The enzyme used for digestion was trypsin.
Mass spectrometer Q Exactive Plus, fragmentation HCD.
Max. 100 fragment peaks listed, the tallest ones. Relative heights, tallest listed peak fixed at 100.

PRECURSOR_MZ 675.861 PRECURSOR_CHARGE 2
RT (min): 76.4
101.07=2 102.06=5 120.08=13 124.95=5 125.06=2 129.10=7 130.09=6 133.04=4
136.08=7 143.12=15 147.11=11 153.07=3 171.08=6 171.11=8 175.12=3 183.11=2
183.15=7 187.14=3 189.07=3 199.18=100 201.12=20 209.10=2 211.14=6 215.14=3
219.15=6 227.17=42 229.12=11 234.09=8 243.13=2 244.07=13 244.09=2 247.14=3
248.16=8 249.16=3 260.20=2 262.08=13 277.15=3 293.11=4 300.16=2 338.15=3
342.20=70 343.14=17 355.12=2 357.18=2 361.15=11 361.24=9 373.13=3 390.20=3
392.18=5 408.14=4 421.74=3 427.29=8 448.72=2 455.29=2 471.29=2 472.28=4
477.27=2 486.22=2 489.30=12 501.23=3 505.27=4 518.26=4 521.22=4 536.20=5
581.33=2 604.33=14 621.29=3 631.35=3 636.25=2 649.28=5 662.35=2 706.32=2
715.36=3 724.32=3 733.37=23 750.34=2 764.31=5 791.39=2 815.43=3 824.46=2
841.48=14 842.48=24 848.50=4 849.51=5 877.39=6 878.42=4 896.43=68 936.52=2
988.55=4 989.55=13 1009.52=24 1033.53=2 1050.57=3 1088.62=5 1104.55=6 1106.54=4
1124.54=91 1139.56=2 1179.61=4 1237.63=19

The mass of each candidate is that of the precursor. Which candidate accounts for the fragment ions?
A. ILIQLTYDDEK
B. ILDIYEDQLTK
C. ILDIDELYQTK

ILDIYEDQLTK, listed as B. Matched ions (b and y): 4 for A, 15 for B and 11 for C.

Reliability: confident, 99%
Annotated peaks:
mz,ion
101.07,immonium Q
102.06,immonium E
129.10,y1-H2O
130.09,y1-NH3
136.08,immonium Y
147.11,y1
187.14,internal-LT-CO
199.18,a2
201.12,internal-LD-CO
215.14,internal-LT
227.17,b2
229.12,internal-LD
244.09,internal-DQ
248.16,y2
249.16,internal-IY-CO
277.15,internal-IY
293.11,internal-YE
342.20,b3
355.12,internal-EDQ-H2O
357.18,internal-DQL
361.24,y3
373.13,internal-EDQ
392.18,internal-DIY
408.14,internal-YED
427.29,a4
448.72,y7 2+
455.29,b4
471.29,y4-H2O
472.28,y4-NH3
486.22,internal-EDQL
489.30,y4
505.27,y8 2+
521.22,internal-DIYE
536.20,internal-YEDQ
604.33,y5
715.36,y6-H2O
733.37,y6
878.42,y7-H2O
896.43,y7
1009.52,y8
1106.54,y9-H2O
1124.54,y9
1237.63,y10